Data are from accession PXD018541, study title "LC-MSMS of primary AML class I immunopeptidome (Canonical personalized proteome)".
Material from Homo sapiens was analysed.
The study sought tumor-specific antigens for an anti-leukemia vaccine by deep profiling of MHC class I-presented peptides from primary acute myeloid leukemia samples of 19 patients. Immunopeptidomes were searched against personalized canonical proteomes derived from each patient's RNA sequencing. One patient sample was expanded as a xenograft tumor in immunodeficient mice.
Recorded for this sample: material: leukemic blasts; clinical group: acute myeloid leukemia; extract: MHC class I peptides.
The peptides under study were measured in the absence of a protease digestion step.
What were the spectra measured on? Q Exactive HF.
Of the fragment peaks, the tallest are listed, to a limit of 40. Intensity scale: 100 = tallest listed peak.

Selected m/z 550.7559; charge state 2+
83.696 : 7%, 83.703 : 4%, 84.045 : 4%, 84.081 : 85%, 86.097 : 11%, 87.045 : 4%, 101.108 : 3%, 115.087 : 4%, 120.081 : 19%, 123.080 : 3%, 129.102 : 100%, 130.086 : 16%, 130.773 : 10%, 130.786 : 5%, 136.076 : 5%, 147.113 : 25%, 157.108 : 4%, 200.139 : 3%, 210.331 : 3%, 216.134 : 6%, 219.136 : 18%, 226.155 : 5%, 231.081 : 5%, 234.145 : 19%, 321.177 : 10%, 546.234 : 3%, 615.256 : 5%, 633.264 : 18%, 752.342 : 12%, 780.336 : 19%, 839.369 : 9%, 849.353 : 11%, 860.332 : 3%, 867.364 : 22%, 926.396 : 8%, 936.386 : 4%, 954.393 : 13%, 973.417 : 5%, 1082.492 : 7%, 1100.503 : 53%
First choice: RMEESFSSK
ID confidence: very strong, 99%
Formula: C45H73N13O17S | Precursor error: +0.4 ppm | Matched intensity: 81% | Bonds covered: 5 of 8 | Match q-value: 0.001 | Protein's organism: Homo sapiens | Precursor neutral mass: 1099.497 Da | Order not shown by the fragments: R1-E4
Fragment annotation: {"y1": 147.113, "y2": 234.145, "y3": 321.177, "b4": 546.234, "b5": 633.264, "b6": 780.336, "b7": 867.364, "b8": 954.393, "y1-H2O": 129.102, "y1-NH3": 130.086, "y2-H2O": 216.134, "y8-H2O": 926.396, "b5-H2O": 615.256, "b7-H2O": 849.353, "b8-H2O": 936.386, "a6": 752.342, "a7": 839.369, "parent": 1100.503, "imm. E-H2O": 84.045, "imm. K-NH3": 84.081, "imm. K": 101.108, "imm. F": 120.081}